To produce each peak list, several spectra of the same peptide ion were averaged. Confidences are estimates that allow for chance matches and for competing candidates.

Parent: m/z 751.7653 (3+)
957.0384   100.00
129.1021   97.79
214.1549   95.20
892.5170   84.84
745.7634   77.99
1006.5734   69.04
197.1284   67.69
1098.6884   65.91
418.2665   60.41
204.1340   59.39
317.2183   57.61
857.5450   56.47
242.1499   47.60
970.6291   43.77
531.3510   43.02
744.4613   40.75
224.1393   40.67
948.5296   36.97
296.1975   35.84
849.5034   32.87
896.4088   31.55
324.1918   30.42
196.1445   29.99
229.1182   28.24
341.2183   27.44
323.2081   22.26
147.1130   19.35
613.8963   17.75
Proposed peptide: QLVESDANGLKQILNVLTLGK (0.99)
PTMs: none
Theoretical neutral mass: 2252.2740 Da
Cleavages seen: 13 of 20
Protein: Keratin, type I cytoskeletal 39 (KRT39, Q6A163)
Assignments: 129.1021 = y1-H2O; 147.1130 = y1; 204.1340 = y2; 214.1549 = a2; 224.1393 = b2-H2O; 229.1182 = int(VE); 242.1499 = b2; 317.2183 = y3; 323.2081 = b3-H2O; 324.1918 = b3-NH3; 341.2183 = b3; 418.2665 = y4; 531.3510 = y5; 613.8963 = y11++; 744.4613 = y7; 745.7634 = p-H2O+++; 857.5450 = y8; 892.5170 = y17++; 896.4088 = b9-H2O; 948.5296 = y18-NH3++; 957.0384 = y18++; 970.6291 = y9; 1006.5734 = y19++; 1098.6884 = y10

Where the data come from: Sample origin: Homo sapiens. Ions fragmented via HCD.